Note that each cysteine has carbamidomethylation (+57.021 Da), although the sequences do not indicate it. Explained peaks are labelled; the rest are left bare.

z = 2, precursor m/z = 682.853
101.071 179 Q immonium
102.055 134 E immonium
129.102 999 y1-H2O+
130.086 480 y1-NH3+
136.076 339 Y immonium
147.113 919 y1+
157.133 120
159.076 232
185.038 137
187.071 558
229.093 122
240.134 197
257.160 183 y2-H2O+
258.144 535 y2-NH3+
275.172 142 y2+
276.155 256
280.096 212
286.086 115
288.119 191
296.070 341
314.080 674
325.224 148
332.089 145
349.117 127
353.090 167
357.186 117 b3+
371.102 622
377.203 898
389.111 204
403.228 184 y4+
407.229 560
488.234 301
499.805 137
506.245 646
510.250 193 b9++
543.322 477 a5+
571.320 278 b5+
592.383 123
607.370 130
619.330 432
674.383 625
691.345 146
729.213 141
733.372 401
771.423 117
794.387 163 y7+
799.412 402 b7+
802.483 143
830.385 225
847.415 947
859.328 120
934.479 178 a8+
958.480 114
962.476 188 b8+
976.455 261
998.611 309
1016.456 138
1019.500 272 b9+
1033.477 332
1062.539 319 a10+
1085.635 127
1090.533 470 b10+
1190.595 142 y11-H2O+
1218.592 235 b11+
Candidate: RAEITPMYGAQK, high
PTMs: none
Calculated monoisotopic mass: 1363.6918 Da
Explained intensity: 39%
Protein: Growth hormone-inducible transmembrane protein (Ghitm, Q91VC9)
Residues: 302-313
Organism: Mus musculus
Observed mass: 1363.691 Da

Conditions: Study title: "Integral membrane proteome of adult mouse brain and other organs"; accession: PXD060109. The sample was prepared from Mus musculus. Recorded for this sample: genotype: wild type; material: kidney; extract: integral membrane fraction (carbonate-extracted); time: adult. For digestion, trypsin was used.